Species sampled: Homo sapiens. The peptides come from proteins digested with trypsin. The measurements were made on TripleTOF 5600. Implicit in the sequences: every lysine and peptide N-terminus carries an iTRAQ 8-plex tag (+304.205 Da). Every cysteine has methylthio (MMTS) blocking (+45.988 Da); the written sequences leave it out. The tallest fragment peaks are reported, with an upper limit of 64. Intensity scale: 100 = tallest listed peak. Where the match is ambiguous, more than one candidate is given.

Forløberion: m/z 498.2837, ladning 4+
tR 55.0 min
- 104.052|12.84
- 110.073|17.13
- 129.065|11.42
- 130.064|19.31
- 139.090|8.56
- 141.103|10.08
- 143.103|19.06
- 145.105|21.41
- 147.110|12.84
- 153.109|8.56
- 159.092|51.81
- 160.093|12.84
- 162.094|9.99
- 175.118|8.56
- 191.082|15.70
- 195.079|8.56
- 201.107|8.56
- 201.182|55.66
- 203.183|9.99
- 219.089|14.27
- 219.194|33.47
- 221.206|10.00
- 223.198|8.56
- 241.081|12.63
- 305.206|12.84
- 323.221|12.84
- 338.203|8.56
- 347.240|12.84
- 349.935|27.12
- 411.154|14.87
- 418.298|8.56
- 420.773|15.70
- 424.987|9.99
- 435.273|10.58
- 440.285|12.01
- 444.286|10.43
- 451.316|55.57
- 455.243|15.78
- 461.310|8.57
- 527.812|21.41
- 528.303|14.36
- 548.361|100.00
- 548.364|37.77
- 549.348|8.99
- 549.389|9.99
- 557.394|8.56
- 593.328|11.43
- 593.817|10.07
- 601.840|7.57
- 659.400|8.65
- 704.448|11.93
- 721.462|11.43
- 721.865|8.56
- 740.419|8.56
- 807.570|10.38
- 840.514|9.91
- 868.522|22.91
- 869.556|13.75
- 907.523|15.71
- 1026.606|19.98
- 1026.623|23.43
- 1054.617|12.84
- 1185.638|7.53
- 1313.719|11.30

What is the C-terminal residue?
Lysine, written K.

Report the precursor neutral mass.
Neutral mass = 4 × (m/z − 1.00728) = 1989.106 Da.

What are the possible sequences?
1. RLFFWMQEPK [0.99]

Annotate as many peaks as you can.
{"104.05": "imm. M", "159.09": "imm. W", "451.32": "y1", "461.31": "b1", "527.81": "b5^2", "548.36": "y2", "593.33": "b6^2", "659.40": "y3-18", "704.45": "b3-17", "721.46": "b3", "721.87": "b8^2", "868.52": "b4", "1026.61": "a5", "1054.62": "b5", "1185.64": "b6", "1313.72": "b7"}